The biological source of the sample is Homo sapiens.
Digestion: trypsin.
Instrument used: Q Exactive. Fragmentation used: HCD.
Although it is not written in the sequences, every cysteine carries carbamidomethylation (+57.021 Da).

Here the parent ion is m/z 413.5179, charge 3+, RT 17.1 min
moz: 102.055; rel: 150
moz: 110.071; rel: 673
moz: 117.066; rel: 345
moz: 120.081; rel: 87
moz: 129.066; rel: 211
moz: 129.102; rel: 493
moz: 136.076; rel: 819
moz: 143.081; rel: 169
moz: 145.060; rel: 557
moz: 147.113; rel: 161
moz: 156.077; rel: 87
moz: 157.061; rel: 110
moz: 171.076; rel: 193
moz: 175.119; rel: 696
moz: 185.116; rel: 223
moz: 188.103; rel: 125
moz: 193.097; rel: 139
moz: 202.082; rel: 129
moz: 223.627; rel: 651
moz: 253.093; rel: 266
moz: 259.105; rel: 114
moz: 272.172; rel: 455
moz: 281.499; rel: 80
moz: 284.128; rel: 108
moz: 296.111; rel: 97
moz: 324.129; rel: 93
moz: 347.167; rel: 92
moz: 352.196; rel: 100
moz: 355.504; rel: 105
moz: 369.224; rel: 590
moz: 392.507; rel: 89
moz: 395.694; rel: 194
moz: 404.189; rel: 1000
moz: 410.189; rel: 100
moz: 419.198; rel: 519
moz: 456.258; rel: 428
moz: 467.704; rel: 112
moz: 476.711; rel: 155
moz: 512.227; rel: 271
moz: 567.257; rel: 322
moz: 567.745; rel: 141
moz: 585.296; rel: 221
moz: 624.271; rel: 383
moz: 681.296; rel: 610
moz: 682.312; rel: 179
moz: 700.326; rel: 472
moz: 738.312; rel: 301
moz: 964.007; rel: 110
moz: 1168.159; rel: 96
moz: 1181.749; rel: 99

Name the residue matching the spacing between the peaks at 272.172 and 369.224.
Gap 97.052: proline (P), residue mass 97.053.

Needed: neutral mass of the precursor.
1237.532 Da; that is (m/z − 1.00728) times 3.

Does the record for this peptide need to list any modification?
No, none.

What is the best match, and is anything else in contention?
NTADHDESPPR
Chance of being right: 0.99

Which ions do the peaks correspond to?
E immonium 102.055
H immonium 110.071
y1 175.119
y3²⁺ 185.116
a2 188.103
y2 272.172
int ADH 324.129
y3-NH3 352.196
y3 369.224
y7-H2O²⁺ 410.189
y7²⁺ 419.198
y4 456.258
y8-H2O²⁺ 467.704
y8²⁺ 476.711
y9²⁺ 512.227
y5 585.296
y6-H2O 682.312
y6 700.326

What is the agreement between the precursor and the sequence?
Calculated m/z: 413.5181; error: -0.4 ppm.

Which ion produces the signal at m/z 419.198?
m/z 419.198 is assigned as y7²⁺, that is, the last 7 residues (HDESPPR), charge 2+.

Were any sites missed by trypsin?
Zero missed sites.

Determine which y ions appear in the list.
y1, y2, y3, y4, y5, y6, y7, y8 and y9.